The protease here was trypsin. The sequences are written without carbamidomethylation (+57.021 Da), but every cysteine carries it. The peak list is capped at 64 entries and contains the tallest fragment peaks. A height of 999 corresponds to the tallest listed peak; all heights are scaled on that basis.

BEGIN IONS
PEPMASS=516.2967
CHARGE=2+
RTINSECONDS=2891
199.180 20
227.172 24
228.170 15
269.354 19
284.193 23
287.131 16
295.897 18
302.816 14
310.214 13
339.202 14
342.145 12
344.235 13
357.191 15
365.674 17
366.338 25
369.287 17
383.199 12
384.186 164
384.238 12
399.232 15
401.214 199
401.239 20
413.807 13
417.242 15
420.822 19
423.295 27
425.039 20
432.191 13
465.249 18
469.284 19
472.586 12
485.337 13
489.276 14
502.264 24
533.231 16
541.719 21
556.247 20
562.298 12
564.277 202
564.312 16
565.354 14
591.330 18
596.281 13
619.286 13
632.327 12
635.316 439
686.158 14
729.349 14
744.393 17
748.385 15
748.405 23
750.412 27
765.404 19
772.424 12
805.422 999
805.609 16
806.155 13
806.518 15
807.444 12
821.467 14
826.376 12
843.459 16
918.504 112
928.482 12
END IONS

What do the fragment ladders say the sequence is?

Neutral precursor mass: 1030.579 Da, from m/z 516.2967 at charge 2+.

y ladder from the C-terminus, baseline water + proton = 19.018:
y? 401.214: +382.196 = a stretch of undetermined residues
y? 564.277: +163.063 = Y
y? 635.316: +71.039 = A
y? 748.405: +113.089 = L/I
y? 805.422: +57.017 = G
y? 918.504: +113.082 = L/I
MH+ minus the last y ion: 113.08 = L/I

b ladder, starting at 1.007 for a proton, read from the N-terminus:
b2 227.172: +226.165 = possibly L/I + L/I
b3 284.193: +57.021 = G

That gives LLGLAY[382.196 Da]; these steps do not settle the rest. Each L may be isoleucine.

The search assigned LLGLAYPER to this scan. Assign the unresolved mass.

Gap 382.196 -> PER (382.196)
The peptide's calculated mass is 1030.581 Da.

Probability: 99%
Explained peaks:
  199.18 a_2
  227.17 b_2
  284.19 b_3
  287.13 y_2-17
  383.20 y_3-18
  384.19 y_3-17
  401.21 y_3
  564.28 y_4
  635.32 y_5
  748.41 y_6
  805.42 y_7
  918.50 y_8